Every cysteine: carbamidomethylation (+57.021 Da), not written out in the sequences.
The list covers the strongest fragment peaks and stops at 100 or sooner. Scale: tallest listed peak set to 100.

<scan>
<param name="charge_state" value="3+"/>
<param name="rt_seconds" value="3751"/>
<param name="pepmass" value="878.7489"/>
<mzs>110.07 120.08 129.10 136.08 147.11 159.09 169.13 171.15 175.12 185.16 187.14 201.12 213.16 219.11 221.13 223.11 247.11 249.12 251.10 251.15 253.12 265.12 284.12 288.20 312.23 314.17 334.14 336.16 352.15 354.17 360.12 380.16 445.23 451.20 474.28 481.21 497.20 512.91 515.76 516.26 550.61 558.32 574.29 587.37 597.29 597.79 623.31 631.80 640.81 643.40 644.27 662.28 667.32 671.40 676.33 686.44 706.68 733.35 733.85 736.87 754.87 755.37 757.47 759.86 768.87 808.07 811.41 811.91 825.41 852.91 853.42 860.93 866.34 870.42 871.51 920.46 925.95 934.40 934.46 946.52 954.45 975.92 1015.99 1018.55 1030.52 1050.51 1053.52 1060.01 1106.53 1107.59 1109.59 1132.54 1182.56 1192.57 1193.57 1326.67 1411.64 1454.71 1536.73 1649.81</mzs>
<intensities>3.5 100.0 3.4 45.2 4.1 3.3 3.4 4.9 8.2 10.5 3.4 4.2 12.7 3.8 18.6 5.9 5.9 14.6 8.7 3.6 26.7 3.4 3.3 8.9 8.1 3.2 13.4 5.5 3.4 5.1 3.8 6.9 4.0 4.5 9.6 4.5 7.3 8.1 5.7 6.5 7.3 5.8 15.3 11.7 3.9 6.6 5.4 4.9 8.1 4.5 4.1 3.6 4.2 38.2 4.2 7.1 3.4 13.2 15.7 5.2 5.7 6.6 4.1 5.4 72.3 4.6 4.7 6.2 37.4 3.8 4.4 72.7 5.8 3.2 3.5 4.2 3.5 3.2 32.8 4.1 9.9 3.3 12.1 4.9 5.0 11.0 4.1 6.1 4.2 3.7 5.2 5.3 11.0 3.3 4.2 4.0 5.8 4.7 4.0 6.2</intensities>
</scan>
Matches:
1) HIGHLLPM[Oxidation]DYSANAIAFYSYTFS | 0.99
Molecular formula: C123H172N28O35S | Mass error: -0.5 ppm | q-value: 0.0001 | Organism: Homo sapiens | Neutral mass: 2633.225 Da
Peaks accounted for: imm. F 120.08 | b16(2+) 860.93 | b14(2+) 768.87 | imm. Y 136.08 | b6 671.40 | b15(2+) 825.41 | b17(2+) 934.46 | y2 253.12 | TF-28 internal 221.13 | b13(2+)+i 733.85 | TF internal 249.12 | SYT-18 internal 334.14 | b13(2+) 733.35 | b18(2+) 1015.99 | b19-18(2+) 1050.51 | b21-18(2+) 1182.56 | YS internal 251.10 | b11(2+) 640.81 | b9(2+)+i 516.26 | b15 1649.81 | YT-18 internal 247.11 | YS-28 internal 223.11 | b5 558.32 | b9(2+) 515.76 | y3-18 336.16 | b14-18(2+) 759.86 | y3 354.17 | b9 1030.52 | b11-18(2+) 631.80 | a6 643.40 | b12(2+) 676.33 | b10 1193.57 | b12-18(2+) 667.32 | b14 1536.73 | b4 445.23 | b10(2+) 597.29 | AF internal 219.11 | PM[Oxidation]D internal 360.12 | b2 251.15 | b17-17(2+) 925.95 | imm. H 110.07 | SYT internal 352.15 | YT internal 265.12
Further peaks fit a co-eluting peptide: STHALSEVEVESDSFM[Oxidation]NAVLWLR/3 at m/z 879.43, with y1 175.12 | y2 288.20 | y3 474.28 | y4 587.37 | y5 686.44 | y6 757.47 | y7 871.51 | b9 954.45 | y8 1018.55 | b10 1053.52 | y12 1454.71

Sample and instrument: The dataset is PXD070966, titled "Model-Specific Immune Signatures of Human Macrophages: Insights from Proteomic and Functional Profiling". Sample: Homo sapiens. Conditions of this sample: material: PBMC-derived macrophages; treatment: IFN-gamma; dose: 10 ng/mL; time: 48 h; medium: RPMI-1640 with 5% human serum and M-CSF. Digestion protease: trypsin. For these measurements the instrument was Orbitrap Exploris 480 and fragmentation was done by HCD.